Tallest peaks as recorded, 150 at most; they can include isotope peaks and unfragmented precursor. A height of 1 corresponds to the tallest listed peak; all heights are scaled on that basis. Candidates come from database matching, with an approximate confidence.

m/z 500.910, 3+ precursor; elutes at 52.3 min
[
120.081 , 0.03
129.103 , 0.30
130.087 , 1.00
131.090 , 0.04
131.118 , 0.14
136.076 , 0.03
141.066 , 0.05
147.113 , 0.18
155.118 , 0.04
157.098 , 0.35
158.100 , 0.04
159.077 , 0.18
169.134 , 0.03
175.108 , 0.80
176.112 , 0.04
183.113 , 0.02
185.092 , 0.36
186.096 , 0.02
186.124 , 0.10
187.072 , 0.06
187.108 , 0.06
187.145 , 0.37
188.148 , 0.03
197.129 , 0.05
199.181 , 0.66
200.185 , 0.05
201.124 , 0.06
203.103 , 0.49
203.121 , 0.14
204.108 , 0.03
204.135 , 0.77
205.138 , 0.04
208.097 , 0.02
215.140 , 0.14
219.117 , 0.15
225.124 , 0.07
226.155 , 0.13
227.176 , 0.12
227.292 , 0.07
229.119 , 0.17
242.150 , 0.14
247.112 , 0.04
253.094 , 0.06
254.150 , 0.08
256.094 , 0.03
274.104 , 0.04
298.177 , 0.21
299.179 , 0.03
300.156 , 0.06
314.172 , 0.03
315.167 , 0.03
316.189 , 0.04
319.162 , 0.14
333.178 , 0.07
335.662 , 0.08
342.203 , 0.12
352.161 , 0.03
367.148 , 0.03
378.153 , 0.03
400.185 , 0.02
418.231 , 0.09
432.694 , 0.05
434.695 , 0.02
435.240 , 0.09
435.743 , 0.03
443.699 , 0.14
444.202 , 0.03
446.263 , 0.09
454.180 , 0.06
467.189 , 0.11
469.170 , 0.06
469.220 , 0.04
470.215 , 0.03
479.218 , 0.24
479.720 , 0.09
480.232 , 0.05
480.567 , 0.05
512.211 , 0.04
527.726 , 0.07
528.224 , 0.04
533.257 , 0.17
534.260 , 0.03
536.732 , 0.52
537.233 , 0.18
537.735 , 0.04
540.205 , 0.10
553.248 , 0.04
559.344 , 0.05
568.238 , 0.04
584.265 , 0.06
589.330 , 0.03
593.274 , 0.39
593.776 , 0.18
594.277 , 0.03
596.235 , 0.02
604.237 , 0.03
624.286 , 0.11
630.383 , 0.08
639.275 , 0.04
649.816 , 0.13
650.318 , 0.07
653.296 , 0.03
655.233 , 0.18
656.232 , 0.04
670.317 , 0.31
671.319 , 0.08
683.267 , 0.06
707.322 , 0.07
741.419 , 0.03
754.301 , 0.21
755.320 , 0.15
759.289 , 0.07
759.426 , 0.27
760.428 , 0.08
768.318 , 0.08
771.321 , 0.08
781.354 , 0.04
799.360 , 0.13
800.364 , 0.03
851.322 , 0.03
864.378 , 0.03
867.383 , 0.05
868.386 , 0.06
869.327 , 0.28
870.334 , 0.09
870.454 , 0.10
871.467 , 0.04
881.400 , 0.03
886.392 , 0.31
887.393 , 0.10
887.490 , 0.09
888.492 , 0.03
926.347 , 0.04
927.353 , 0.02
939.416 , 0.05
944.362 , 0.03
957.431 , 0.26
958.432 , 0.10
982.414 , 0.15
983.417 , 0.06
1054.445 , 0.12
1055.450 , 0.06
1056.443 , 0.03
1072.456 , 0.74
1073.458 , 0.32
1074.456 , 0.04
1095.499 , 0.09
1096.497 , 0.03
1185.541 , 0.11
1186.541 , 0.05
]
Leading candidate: TTLIDASEHDVDGK (prob. 0.99)
PTMs: none | Explained intensity: 71% | Cleavages seen: 12 of 13 | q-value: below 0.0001
Annotation:
- y1, 147.113
- y2, 204.135
- y3, 319.162
- y4, 418.231
- y5, 533.257
- y6, 670.317
- y6++, 335.662
- y7, 799.360
- y7++, 400.185
- y8, 886.392
- y8++, 443.699
- y9, 957.431
- y9++, 479.218
- y10, 1072.456
- y10++, 536.732
- y11, 1185.541
- y11++, 593.274
- y12++, 649.816
- b2, 203.103
- b3, 316.189
- y1-H2O, 129.103
- y1-NH3, 130.087
- y2-H2O, 186.124
- y2-NH3, 187.108
- y6-NH3, 653.296
- y7-H2O, 781.354
- y8-H2O, 868.386
- y8-H2O++, 434.695
- y9-H2O, 939.416
- y9-H2O++, 470.215
- y10-H2O, 1054.445
- y10-H2O++, 527.726
- y11-H2O++, 584.265
- b2-H2O, 185.092
- b3-H2O, 298.177
- a2, 175.108
- internal AS-H2O, 141.066
- internal AS, 159.077
- internal DA, 187.072
- internal TL-CO, 187.145
- internal TL-H2O, 197.129
- internal LI-CO, 199.181
- internal ID-CO, 201.124
- internal TL, 215.140
- internal LI, 227.176
- internal ID, 229.119
- internal HD, 253.094
- internal DAS-H2O, 256.094
- internal DAS, 274.104
- internal IDA, 300.156
- internal LID, 342.203
- internal HDV, 352.161
- internal HDVD, 467.189
- internal SEHD, 469.170
- y1-NH3 M+1, 131.090
- a2 M+1, 176.112
- b2-H2O M+1, 186.096
- internal TL-CO M+1, 188.148
- internal LI-CO M+1, 200.185
- b2 M+1, 204.108
- y2 M+1, 205.138
- b3-H2O M+1, 299.179
- y8++ M+1, 444.202
- y9++ M+1, 479.720
- y10-H2O++ M+1, 528.224
- y5 M+1, 534.260
- y10++ M+1, 537.233
- y10++ M+2, 537.735
- y11++ M+1, 593.776
- y11++ M+2, 594.277
- y12++ M+1, 650.318
- y6 M+1, 671.319
- y7 M+1, 800.364
- y8 M+1, 887.393
- y9 M+1, 958.432
- y10-H2O M+1, 1055.450
- y10 M+1, 1073.458
- y10 M+2, 1074.456
- y11 M+1, 1186.541

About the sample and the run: Derived from Arabidopsis thaliana. The sample: strain: Col-0; material: seedlings, 7-day-old; extract: streptavidin pull-down of biotinylated proteins, on-bead trypsin digest. Enzymatic digestion was performed using trypsin. Instrument: Orbitrap Exploris 480, HCD.